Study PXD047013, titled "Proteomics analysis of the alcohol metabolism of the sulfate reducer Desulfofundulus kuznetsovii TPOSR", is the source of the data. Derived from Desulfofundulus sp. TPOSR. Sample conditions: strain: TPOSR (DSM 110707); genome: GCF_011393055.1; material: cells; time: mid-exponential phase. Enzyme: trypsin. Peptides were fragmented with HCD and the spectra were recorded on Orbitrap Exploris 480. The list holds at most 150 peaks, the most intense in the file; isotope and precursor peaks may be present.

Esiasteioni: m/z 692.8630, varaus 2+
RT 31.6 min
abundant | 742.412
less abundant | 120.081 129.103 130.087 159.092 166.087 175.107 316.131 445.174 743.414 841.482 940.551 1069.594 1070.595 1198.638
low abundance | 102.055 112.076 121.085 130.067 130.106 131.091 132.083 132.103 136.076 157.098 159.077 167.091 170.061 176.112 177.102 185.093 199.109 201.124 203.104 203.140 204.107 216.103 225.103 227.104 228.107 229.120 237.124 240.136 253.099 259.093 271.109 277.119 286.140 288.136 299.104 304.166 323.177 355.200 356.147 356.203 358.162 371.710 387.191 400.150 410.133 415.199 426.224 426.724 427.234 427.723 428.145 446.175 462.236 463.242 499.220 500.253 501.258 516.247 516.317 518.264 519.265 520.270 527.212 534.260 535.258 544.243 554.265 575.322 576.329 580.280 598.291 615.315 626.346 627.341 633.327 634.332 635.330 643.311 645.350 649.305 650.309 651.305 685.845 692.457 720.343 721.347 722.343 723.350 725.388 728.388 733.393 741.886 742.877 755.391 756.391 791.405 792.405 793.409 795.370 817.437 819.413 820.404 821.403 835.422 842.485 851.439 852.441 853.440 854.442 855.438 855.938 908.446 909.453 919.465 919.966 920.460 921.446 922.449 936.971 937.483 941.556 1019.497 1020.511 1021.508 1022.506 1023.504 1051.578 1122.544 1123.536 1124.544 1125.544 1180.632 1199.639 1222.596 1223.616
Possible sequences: {"WEEVVPEIVER": "very high, 99%"}
Formula: C63H97N15O20
Calculated monoisotopic mass: 1383.7034 Da
Matched intensity: 39%
Cleavages seen: 7 of 10
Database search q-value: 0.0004
Order not shown by the fragments: P6-E7, I8-V9, E10-R11
Fragment matches: 742.412 y6, 1069.594 y9, 841.482 y7, 743.414 y6 M+1, 940.551 y8, 445.174 b3, 159.092 imm(W), 316.131 b2, 1070.595 y9 M+1, 1198.638 y10, 544.243 b4, 288.136 a2, 842.485 y7 M+1, 102.055 imm(E), 941.556 y8 M+1, 1199.639 y10 M+1, 358.162 internal EEV, 371.710 y6++, 516.247 a4, 516.317 y4, 725.388 y6-NH3, 615.315 a5, 1180.632 y10-H2O, 446.175 b3 M+1, 304.166 y2, 1051.578 y9-H2O, 643.311 b5